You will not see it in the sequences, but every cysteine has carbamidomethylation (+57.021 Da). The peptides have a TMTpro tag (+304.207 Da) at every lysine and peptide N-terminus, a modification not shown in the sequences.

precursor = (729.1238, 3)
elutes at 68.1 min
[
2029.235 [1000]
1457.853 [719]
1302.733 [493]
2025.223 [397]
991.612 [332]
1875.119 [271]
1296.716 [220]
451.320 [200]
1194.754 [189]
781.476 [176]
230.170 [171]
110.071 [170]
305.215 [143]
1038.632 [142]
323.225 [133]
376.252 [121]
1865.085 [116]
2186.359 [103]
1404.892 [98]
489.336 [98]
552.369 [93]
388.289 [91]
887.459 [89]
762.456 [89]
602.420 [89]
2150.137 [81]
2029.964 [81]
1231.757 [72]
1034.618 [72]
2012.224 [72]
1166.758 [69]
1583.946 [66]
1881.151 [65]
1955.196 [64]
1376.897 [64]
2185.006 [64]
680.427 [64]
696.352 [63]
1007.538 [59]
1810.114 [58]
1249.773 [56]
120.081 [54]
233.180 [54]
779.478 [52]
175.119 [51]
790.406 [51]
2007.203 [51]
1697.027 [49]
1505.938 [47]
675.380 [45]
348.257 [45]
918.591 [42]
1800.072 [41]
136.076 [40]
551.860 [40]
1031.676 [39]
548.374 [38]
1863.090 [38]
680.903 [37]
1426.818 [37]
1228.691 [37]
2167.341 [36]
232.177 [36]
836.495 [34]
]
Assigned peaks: y1 451.320, y2 552.369, y3 680.427, y4 781.476, y6 991.612, y8 1583.946, y9 1697.027, y10 1810.114, b1 376.252, b2 489.336, b3 602.420, b4 762.456, b5 1194.754, b7 1404.892, b8 1505.938, a1 348.257, a5 1166.758, a7 1376.897, intact tag 305.215
Rank 1: ALLCKPITQTK (99%)
Modified residues: only the fixed ones
Error: +0.5 ppm
Bonds covered: 9 of 10
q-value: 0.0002
Stretches of unproven order: P6-I7

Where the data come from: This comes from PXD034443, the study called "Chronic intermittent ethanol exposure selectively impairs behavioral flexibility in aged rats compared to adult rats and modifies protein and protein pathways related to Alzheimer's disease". Sample: Rattus norvegicus. The digestion used trypsin. Spectrometer: Q Exactive HF.